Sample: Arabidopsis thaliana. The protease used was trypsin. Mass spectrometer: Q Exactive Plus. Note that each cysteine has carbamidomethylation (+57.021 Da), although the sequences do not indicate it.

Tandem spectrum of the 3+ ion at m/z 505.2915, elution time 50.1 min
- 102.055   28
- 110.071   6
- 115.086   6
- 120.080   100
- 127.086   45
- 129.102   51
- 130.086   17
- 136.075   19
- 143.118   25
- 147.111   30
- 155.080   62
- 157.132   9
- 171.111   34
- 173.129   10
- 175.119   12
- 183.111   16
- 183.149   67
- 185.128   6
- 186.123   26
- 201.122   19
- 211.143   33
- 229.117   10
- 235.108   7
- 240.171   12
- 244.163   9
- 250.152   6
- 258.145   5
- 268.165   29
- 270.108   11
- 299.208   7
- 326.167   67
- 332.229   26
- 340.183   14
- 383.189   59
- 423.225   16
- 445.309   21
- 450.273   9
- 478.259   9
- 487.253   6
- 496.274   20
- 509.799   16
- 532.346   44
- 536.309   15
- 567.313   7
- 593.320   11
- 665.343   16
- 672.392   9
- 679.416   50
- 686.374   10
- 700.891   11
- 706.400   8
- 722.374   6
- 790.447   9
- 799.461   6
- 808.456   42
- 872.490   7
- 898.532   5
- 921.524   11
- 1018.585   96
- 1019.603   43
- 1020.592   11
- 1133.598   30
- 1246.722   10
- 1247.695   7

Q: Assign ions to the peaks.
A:
147.111 → y1 +K
332.229 → y3 +GK
445.309 → y4 +L
532.346 → y5 +S
679.416 → y6 +F
808.456 → y7 +E
921.524 → y8 +L
1018.585 → y9 +P
509.799 → y9(2+)
1133.598 → y10 +D
567.313 → y10(2+)
1246.722 → y11 +L
672.392 → y12(2+) +P
700.891 → y13(2+) +G
171.111 → b2 +IG
268.165 → b3 +P
496.274 → b5 +LD
593.320 → b6 +P
706.400 → b7 +L
129.102 → y1-H2O
130.086 → y1-NH3
790.447 → y7-H2O
250.152 → b3-H2O
478.259 → b5-H2O
143.118 → a2
240.171 → a3
127.086 → internal GP-CO
155.080 → internal GP
173.129 → internal SL-CO
183.111 → internal SL-H2O
183.149 → internal PL-CO
186.123 → internal GK
201.122 → internal SL
211.143 → internal PL
229.117 → internal LD
235.108 → internal FS
258.145 → internal SLG
299.208 → internal LGK
340.183 → internal PLE
383.189 → internal GPLD
423.225 → internal PLDP
487.253 → internal PLEF
536.309 → internal PLDPL
102.055 → Imm-E
120.080 → Imm-F

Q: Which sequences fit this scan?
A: IGPLDPLEFSLGKK [very high]

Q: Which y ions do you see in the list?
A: y1, y3, y4, y5, y6, y7, y8, y9, y10, y11, y12 and y13.

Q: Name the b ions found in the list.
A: b2, b3, b5, b6 and b7.

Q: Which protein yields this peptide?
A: (thale cress) hypothetical protein (AT9943_LOCUS1560, A0A7G2DXL7), residues 169 to 182 (shared; other genes: 2).